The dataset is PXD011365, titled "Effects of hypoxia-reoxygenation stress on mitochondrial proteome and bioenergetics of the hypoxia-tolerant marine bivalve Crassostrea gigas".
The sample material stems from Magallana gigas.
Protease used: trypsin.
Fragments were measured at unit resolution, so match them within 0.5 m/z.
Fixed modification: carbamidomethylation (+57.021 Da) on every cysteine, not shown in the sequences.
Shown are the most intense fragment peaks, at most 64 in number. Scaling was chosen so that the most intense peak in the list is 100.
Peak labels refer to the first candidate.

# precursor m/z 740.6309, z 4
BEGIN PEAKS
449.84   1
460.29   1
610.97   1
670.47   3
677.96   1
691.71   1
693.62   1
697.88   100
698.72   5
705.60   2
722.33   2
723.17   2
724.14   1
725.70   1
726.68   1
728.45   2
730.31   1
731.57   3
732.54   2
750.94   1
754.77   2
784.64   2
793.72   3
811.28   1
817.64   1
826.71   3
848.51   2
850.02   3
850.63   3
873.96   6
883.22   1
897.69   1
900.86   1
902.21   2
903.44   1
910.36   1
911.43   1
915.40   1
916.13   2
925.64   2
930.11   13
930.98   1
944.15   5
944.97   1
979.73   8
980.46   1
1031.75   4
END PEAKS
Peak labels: 670.47 -> y12^2 | 784.64 -> y14^2 +DI | 848.51 -> y15^2 +Q | 873.96 -> y23^3 | 1031.75 -> b19^2 | 930.11 -> y16^2 or y25^3
Peptide: ATPAAAVKPFFYQDILQAEGPHDTPFK
Chance of being right: 0.90
Close rivals: n/a
Calculated monoisotopic mass: 2958.4916 Da
Error: +1.0 ppm
Matched intensity: 14%
Bond coverage: 5 of 26
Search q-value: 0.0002
Order taken from the database: A1-A4, A5-Y12, D14-I15, L16-E19, G20-K27